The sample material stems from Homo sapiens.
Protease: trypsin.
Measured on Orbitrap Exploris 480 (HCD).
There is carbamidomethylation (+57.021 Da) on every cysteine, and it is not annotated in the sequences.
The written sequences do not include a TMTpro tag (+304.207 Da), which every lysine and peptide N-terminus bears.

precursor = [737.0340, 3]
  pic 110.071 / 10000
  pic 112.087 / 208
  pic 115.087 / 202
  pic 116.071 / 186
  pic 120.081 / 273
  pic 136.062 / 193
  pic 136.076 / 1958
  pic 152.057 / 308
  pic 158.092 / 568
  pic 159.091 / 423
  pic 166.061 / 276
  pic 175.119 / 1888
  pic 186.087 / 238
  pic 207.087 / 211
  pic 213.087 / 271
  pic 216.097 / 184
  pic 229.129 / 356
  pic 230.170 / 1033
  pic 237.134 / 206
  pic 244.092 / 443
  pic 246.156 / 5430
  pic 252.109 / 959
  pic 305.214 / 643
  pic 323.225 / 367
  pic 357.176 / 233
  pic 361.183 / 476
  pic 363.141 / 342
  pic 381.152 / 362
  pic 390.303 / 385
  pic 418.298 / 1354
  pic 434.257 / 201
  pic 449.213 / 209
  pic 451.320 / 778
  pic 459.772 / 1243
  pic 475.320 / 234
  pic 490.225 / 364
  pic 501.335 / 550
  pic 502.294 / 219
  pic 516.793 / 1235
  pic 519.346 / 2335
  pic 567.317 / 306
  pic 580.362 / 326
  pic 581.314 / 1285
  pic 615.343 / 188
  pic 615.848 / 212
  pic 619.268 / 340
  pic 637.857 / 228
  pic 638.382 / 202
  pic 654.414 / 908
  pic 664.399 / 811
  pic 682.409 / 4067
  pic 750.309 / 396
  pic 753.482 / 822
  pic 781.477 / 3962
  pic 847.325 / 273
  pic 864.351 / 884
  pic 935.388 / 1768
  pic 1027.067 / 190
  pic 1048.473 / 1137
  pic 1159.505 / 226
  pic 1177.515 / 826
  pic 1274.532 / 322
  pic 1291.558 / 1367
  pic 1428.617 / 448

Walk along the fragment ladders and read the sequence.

The precursor is at m/z 737.0340, its charge is 3+, and its neutral mass is 2208.080 Da.

The y-ion series, read from the C-terminus, with a start of 19.018 (water plus a proton):
y1 175.119: +156.101 = R
y2 246.156: +71.037 = A
y3 361.183: +115.027 = D
y4 490.225: +129.042 = E
y5 619.268: +129.043 = E
y6 750.309: +131.041 = M
y7 864.351: +114.042 = N
y8 935.388: +71.037 = A
y9 1048.473: +113.085 = L/I
y10 1177.515: +129.042 = E
y11 1291.558: +114.043 = N
y12 1428.617: +137.059 = H
MH+ minus the last y ion: 780.47 = a stretch of undetermined residues

b ions, from the N-terminus, starting at a proton (1.007):
b1 418.298: +417.291 = L/I with the terminal +304.21
b2 519.346: +101.048 = T
b3 682.409: +163.063 = Y
b4 781.477: +99.068 = V

The peptide LTYVHNELANMEEDAR is the match, with a theoretical mass of 2208.081 Da. Caveat: nothing in these steps tells L from I.

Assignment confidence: 99%
Ions assigned: 110.07 (Imm-H); 246.16 (y2); 682.41 (b3); 781.48 (b4); 519.35 (b2); 136.08 (Imm-Y); 175.12 (y1); 935.39 (y8); 1291.56 (y11); 418.30 (b1); 581.31 (b7++); 459.77 (b5++); 516.79 (b6++); 1048.47 (y9); 252.11 (internal HN); 654.41 (a3); 864.35 (y7); 1177.52 (y10); 753.48 (a4); 664.40 (b3-H2O); 305.21 (whole tag); 158.09 (y1-NH3); 501.34 (b2-H2O); 361.18 (y3); 1428.62 (y12); 244.09 (internal NE); 750.31 (y6); 390.30 (a1); 490.23 (y4); 381.15 (internal HNE); 229.13 (y2-NH3); 363.14 (internal HNE-H2O); 619.27 (y5); 1274.53 (y11-NH3); 847.33 (y7-NH3); 186.09 (internal AN); 357.18 (internal NEL); 637.86 (b8++); 1159.51 (y10-H2O); 112.09 (Imm-R-NH3); 237.13 (internal VH); 216.10 (internal NE-CO)